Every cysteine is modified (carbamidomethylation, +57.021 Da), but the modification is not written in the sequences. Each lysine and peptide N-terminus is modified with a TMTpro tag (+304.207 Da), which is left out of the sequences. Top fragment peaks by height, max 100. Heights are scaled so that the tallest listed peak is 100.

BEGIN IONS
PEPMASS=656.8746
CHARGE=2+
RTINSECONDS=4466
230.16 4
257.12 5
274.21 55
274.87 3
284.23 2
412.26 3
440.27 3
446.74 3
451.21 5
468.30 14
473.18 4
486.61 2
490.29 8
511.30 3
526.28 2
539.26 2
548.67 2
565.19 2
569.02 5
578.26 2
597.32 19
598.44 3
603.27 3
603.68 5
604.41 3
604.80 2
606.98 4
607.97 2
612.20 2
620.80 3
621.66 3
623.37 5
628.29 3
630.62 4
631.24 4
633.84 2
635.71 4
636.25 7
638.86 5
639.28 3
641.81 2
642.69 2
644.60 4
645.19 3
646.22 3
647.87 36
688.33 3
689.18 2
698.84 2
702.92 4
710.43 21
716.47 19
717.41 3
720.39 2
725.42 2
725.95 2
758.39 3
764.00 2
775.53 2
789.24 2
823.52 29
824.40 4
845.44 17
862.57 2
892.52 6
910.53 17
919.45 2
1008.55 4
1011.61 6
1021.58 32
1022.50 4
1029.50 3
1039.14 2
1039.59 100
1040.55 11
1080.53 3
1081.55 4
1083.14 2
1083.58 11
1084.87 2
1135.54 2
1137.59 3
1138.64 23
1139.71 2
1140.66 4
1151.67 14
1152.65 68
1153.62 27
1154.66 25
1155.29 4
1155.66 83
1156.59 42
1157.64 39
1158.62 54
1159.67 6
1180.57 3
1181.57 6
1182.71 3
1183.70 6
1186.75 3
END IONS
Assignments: 274.21 y2, 490.29 y4, 603.27 y5, 716.47 y6, 845.44 y7, 468.30 b1, 597.32 b2, 710.43 b3, 823.52 b4, 910.53 b5, 1039.59 b6, 1138.64 b7, 892.52 b5-H2O, 1021.58 b6-H2O, 440.27 a1, 1011.61 a6, 647.87 parent-H2O 2+, 598.44 b2 iso1, 717.41 y6 iso1, 824.40 b4 iso1, 1022.50 b6-H2O iso1, 1040.55 b6 iso1, 1139.71 b7 iso1
Candidate: YELLSEVR (99%)
Cleavages seen: 7 of 7 | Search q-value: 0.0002 | Source protein: Aminotransferase HpnO, required for aminobacteriohopanetriol (KY5_7142, A0A291QK13) | Position in protein: 356-363 | Order not fixed by the main ion series: none

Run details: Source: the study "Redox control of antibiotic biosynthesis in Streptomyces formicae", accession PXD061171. Material from Streptomyces formicae was analysed. Sample details: material: whole-cell biomass; medium: SFM agar; time: 5 days growth. Enzymatic digestion was performed using trypsin. Fragmentation was carried out by CID, with Orbitrap Eclipse as the instrument. Fragment tolerance: 0.5 m/z.